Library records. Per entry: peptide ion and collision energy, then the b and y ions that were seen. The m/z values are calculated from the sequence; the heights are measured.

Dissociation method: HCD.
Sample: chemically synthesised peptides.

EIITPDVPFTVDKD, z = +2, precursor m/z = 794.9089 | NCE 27
243.134	60 "b2"
262.140	4 "y2"
356.218	26 "b3"
377.167	11 "y3"
457.266	24 "b4"
476.235	4 "y4"
566.780	47 "y10++"
577.283	7 "y5"
617.304	20 "y11++"
673.846	2 "y12++"
724.351	2 "y6"
768.414	4 "b7"
821.404	43 "y7"
920.472	11 "y8"
1035.499	5 "y9"
1132.552	100 "y10"
1233.600	35 "y11"
1346.684	13 "y12"

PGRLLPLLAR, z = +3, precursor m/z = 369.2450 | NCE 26
175.119	19 "y1"
180.124	2 "y3++"
212.637	4 "b4++"
246.156	27 "y2"
269.179	35 "b5++"
285.192	41 "y5++"
311.183	11 "b3"
317.705	80 "b6++"
359.240	100 "y3"
374.247	4 "b7++"
424.267	17 "b4"
472.324	61 "y4"
504.837	36 "y9++"
537.351	82 "b5"
569.377	81 "y5"
682.461	1 "y6"
747.488	12 "b7"

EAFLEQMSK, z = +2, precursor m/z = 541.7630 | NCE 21
147.113	7 "y1"
201.087	18 "b2"
234.145	17 "y2"
348.155	12 "b3"
365.185	14 "y3"
368.189	8 "y6++"
441.723	42 "y7++"
461.239	3 "b4"
477.242	2 "y8++"
493.244	43 "y4"
590.282	2 "b5"
622.286	100 "y5"
718.341	2 "b6"
735.371	50 "y6"
882.439	37 "y7"
953.476	2 "y8"

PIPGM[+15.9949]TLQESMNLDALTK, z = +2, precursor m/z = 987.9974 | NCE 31
147.113	18 "y1"
211.144	19 "b2"
248.160	46 "y2"
361.245	22 "y3"
432.282	34 "y4"
512.254	3 "b5"
547.309	18 "y5"
660.393	7 "y6"
726.385	3 "b7"
774.436	10 "y7"
854.444	3 "b8"
882.929	100 "y16++"
905.476	16 "y8"
939.471	6 "y17++"
992.508	32 "y9"
1070.519	3 "b10"
1121.551	34 "y10"
1201.559	3 "b11"
1249.609	28 "y11"
1362.693	13 "y12"
1463.741	10 "y13"
1667.798	1 "y15"